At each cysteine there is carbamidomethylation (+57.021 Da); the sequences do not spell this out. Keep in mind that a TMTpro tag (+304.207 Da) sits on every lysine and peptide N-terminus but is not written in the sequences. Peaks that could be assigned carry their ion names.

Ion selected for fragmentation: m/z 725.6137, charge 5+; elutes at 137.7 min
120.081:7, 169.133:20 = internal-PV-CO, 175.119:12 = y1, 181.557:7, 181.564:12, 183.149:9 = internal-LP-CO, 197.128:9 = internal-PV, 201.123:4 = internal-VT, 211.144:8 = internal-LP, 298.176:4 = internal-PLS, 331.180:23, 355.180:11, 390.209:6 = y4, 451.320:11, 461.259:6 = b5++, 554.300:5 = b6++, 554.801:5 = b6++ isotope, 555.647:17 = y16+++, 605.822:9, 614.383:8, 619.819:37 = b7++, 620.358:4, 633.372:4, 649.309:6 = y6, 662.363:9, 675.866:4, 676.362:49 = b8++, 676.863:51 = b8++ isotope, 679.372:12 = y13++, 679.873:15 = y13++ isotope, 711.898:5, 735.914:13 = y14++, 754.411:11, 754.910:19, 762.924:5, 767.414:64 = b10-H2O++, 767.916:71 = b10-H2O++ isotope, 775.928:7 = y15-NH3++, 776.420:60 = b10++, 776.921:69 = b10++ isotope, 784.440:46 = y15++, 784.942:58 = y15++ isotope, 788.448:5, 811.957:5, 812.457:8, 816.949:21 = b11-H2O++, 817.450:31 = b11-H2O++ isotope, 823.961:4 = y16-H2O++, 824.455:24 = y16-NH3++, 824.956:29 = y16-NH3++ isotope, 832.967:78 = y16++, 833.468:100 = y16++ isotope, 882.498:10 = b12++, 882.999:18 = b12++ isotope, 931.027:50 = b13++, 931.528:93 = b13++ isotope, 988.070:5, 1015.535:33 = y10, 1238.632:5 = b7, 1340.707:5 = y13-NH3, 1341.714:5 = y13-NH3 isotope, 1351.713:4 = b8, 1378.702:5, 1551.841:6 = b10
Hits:
1. YARPEWMIVTVLPVPPLSVRPAVVMQGSAR (almost certain, 98%)
PTMs: only the fixed ones
Molecular formula: C160[13C]7H272N42[15N]2O41S2
Matched intensity: 87%
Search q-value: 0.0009
Observed mass: 3623.032 Da
Residues the ladder does not order: Y1-E5, V9-T10, V11-L12, S18-R20, P21-V24, M25-Q26, G27-A29

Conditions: Sample from Homo sapiens. The study develops a plate-based, low-input, 18-plex TMT reactive cysteine profiling platform and uses it to screen electrophile libraries and covalent drugs for cysteine engagement in native human cell proteomes. Compound-treated lysates are labelled with a desthiobiotin iodoacetamide probe, multiplexed with TMT, enriched on streptavidin and analysed by LC-MS/MS. The proteins had been digested by trypsin. Recorded with HCD fragmentation (instrument: Orbitrap Eclipse).